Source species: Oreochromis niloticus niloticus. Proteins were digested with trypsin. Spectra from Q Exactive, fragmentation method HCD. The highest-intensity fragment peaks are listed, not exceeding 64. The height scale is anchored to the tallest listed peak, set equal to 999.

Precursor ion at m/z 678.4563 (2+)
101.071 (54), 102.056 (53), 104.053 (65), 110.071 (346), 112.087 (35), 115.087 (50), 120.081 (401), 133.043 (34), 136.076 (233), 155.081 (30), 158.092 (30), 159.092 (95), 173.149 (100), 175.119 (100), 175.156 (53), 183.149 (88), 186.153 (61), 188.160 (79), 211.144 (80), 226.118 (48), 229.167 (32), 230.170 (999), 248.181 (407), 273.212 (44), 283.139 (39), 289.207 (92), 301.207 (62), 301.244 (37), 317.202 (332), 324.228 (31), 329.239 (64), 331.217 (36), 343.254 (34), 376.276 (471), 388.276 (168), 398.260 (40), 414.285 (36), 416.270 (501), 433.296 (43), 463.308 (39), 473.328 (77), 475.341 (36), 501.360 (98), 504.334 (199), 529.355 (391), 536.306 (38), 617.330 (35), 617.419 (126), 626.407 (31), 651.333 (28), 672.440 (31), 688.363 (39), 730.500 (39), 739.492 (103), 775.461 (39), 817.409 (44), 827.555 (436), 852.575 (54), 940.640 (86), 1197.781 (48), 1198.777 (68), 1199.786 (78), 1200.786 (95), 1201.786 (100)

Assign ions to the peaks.
101.071 [Q immonium], 183.149 [internal-LP-CO], 211.144 [internal-LP], 230.170 [tag ion], 289.207 [a1+], 317.202 [b1+], 324.228 [internal-LPL], 376.276 [y1+], 388.276 [a2+], 398.260 [b2-H2O+], 414.285 [y5++], 416.270 [b2+], 501.360 [a3+], 504.334 [y2+], 529.355 [b3+], 617.419 [y3+], 626.407 [b4+], 730.500 [y4+], 739.492 [b5+], 827.555 [y5+], 852.575 [b6+], 940.640 [y6+]

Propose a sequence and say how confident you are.
[+229.1629]-SVLPLLQK[+229.1629] (confidence 0.99)